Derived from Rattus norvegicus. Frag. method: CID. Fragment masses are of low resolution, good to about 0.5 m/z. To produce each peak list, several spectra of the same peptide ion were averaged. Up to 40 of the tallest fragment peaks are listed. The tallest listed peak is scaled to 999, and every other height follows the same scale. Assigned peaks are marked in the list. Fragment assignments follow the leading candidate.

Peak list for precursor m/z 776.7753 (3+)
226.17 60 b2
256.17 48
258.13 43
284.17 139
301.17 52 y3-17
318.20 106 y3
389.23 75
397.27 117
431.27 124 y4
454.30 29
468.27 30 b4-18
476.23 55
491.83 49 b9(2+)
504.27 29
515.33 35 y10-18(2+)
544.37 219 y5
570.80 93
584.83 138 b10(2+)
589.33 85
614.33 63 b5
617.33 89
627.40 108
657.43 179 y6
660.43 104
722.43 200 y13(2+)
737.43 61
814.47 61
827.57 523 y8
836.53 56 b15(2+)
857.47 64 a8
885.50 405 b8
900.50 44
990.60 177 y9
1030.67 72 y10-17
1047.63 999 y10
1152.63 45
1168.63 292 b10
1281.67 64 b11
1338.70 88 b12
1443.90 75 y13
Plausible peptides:
1) PKPYQSLAPWIGYGLLLLNGK, probability 0.99
Modifications: none
Calculated monoisotopic mass: 2327.3042 Da
Backbone bonds with an ion: 12 of 20
From protein: Cytochrome P450 4A2 (Cyp4a2, P20816)
Organism: Rattus norvegicus
Order not fixed by the main ion series: P1-K2, P3-Q5, S6-A8, G14-L15, N19-K21